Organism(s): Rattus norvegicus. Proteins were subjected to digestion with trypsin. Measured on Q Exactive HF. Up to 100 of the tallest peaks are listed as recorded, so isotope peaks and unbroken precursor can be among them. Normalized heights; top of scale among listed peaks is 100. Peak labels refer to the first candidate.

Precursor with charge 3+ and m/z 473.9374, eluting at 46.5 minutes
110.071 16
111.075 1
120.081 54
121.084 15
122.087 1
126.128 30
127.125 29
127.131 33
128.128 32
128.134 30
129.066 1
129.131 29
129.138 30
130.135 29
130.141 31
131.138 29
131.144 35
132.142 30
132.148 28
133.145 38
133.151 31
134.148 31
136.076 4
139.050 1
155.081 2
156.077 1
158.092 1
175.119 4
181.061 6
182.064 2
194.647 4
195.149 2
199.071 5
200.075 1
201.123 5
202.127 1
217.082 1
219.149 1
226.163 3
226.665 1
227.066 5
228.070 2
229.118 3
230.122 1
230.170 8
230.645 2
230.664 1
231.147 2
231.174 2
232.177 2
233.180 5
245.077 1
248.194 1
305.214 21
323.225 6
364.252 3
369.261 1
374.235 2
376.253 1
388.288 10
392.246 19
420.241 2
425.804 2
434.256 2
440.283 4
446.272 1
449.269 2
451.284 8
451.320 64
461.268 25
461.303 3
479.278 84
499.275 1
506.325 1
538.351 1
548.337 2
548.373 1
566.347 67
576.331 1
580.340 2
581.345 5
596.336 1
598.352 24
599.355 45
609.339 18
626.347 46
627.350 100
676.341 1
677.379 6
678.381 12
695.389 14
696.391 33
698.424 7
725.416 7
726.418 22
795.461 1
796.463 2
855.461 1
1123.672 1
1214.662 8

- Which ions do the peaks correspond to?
  451.32 [y1 +K(tmtpro)]; 226.16 [y1++]; 566.35 [y2 +D]; 695.39 [y3 +E]; 392.25 [b1 +(tmtpro)-S]; 479.28 [b2 +S]; 626.35 [b3 +F]; 725.42 [b4 +V]; 548.34 [y2-H2O]; 677.38 [y3-H2O]; 461.27 [b2-H2O]; 364.25 [a1]; 451.28 [a2]; 598.35 [a3]; 201.12 [int. VE-CO]; 217.08 [int. ED-CO]; 227.07 [int. ED-H2O]; 229.12 [int. VE]; 245.08 [int. ED]; 120.08 [immonium F]; 305.21 [whole tag]; 126.13 [reporter]; 127.13 [reporter]; 127.13 [reporter]; 128.13 [reporter]; 128.13 [reporter]; 129.13 [reporter]; 129.14 [reporter]; 130.14 [reporter]; 130.14 [reporter]; 131.14 [reporter]; 131.14 [reporter]; 132.14 [reporter]; 132.15 [reporter]; 133.15 [reporter]; 133.15 [reporter]; 134.15 [reporter]; 121.08 [immonium F M+1]; 122.09 [immonium F M+2]; 202.13 [int. VE-CO M+1]; 226.67 [y1++ M+1]; 228.07 [int. ED-H2O M+1]; 230.12 [int. VE M+1]

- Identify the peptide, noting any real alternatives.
  (tmtpro)-SSFVEDK(tmtpro) [0.99]

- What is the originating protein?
  Microtubule-associated protein 1A (Map1a, P34926), residues 1549 to 1555 (shared; other genes: 1).

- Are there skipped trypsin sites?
  None present.

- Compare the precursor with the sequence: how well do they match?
  By calculation the m/z is 473.9374, which means an error of +0.1 ppm.